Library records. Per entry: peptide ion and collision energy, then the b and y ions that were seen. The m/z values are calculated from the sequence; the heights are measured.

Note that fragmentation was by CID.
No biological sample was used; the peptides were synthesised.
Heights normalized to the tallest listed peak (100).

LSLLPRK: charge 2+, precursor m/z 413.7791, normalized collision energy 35
201.123(20) = b2
257.179(1) = y4^2
303.214(1) = y2
314.207(69) = b3
357.237(79) = y6^2
400.267(100) = y3
427.292(5) = b4
513.351(53) = y4
626.435(64) = y5
680.445(6) = b6
713.467(18) = y6

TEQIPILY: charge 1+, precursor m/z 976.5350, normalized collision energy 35
295.165(4) = y2
359.156(5) = b3
472.240(12) = b4
505.302(100) = y4
569.293(4) = b5
618.386(6) = y5
682.377(31) = b6
746.445(6) = y6
795.461(93) = b7

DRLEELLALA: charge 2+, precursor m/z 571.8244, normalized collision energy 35
203.139(3) = y2
274.176(2) = y3
435.240(2) = b7^2
470.759(30) = b8^2
527.301(100) = b9^2
756.389(2) = b6
869.473(7) = b7
940.510(27) = b8

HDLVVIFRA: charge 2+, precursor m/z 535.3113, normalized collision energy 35
246.156(3) = y2
253.093(59) = b2
253.658(5) = y4^2
282.661(5) = b5^2
339.203(1) = b6^2
352.726(2) = y6^2
366.177(21) = b3
393.224(13) = y3
409.268(2) = y7^2
412.737(5) = b7^2
465.246(49) = b4
466.782(15) = y8^2
490.787(44) = b8^2
506.309(34) = y4
564.314(15) = b5
605.377(90) = y5
677.398(9) = b6
704.445(67) = y6
817.529(100) = y7
824.466(4) = b7
932.556(53) = y8

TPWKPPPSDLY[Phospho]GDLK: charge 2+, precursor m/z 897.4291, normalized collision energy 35
260.197(2) = y2
375.224(1) = y3
385.187(10) = b3
432.245(3) = y4
446.240(1) = b8^2
452.197(2) = y7^2
495.713(6) = y8^2
513.282(16) = b4
544.239(1) = y9^2
592.765(4) = y10^2
610.335(3) = b5
641.292(19) = y11^2
675.275(5) = y5
705.339(40) = y12^2
710.321(2) = b12^2
767.834(9) = b13^2
788.359(8) = y6
798.379(53) = y13^2
804.440(5) = b7
824.376(10) = b14^2
846.905(8) = y14^2
990.418(3) = y8
1006.499(7) = b9
1087.471(6) = y9
1119.583(5) = b10
1184.523(12) = y10
1281.576(100) = y11
1362.613(1) = b11
1409.671(5) = y12
1534.661(8) = b13
1647.745(3) = b14

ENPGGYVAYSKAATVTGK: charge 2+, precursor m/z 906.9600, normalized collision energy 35
305.182(4) = y3
404.250(2) = y4
505.298(4) = y5
576.335(3) = y6
618.252(2) = b6
647.372(6) = y7
679.869(2) = y13^2
708.380(5) = y14^2
717.320(3) = b7
775.467(4) = y8
785.417(100) = y16^2
788.357(3) = b8
833.907(1) = b17^2
842.439(5) = y17^2
862.499(12) = y9
951.421(3) = b9
1025.563(16) = y10
1096.600(26) = y11
1166.548(1) = b11
1195.668(14) = y12
1237.585(1) = b12
1308.622(2) = b13
1358.731(3) = y13
1415.753(3) = y14
1472.774(2) = y15
1508.738(2) = b15
1569.827(2) = y16

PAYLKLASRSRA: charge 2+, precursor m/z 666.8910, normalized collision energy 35
332.160(50) = b3
333.188(17) = y3
445.245(28) = b4
573.340(17) = b5
576.321(6) = y5
582.846(11) = y10^2
618.365(11) = y11^2
622.367(100) = b11^2
647.358(11) = y6
686.424(17) = b6
757.461(17) = b7
760.442(11) = y7
888.537(11) = y8
1000.594(11) = b9
1001.621(11) = y9

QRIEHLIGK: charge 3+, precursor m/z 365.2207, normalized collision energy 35
147.113(18) = y1
204.134(29) = y2
284.184(24) = y5^2
317.218(65) = y3
332.680(100) = b5^2
348.706(24) = y6^2
389.222(41) = b6^2
430.302(71) = y4
445.764(24) = b7^2
474.275(47) = b8^2
483.298(59) = y8^2
527.294(29) = b4
567.361(6) = y5
664.353(24) = b5

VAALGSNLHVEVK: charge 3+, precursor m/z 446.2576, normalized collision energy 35
171.113(9) = b2
242.150(5) = b3
246.181(3) = y2
355.234(4) = b4
463.259(1) = y8^2
491.769(20) = y9^2
546.296(3) = b11^2
548.311(17) = y10^2
583.830(100) = y11^2
619.349(18) = y12^2

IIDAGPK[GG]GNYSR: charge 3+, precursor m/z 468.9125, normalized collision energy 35
227.175(8) = b2
342.202(2) = b3
413.239(1) = b4
425.214(2) = y3
496.749(13) = y8^2
532.268(6) = y9^2
572.293(1) = b10^2
589.781(100) = y10^2
596.279(5) = y5
646.323(9) = y11^2

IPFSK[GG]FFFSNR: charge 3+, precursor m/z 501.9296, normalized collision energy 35
175.119(7) = y1
188.601(2) = y3^2
211.144(7) = b2
262.135(13) = y4^2
289.162(8) = y2
335.669(18) = y5^2
344.195(10) = b5^2
358.213(13) = b3
376.194(52) = y3
409.203(27) = y6^2
417.729(38) = b6^2
445.245(26) = b4
491.263(73) = b7^2
523.262(100) = y4
530.272(4) = y7^2
564.797(31) = b8^2
573.788(13) = y8^2
608.313(7) = b9^2
647.322(40) = y9^2
665.335(5) = b10^2
670.331(36) = y5
687.382(31) = b5
695.849(69) = y10^2
817.399(6) = y6
834.451(13) = b6
981.519(2) = b7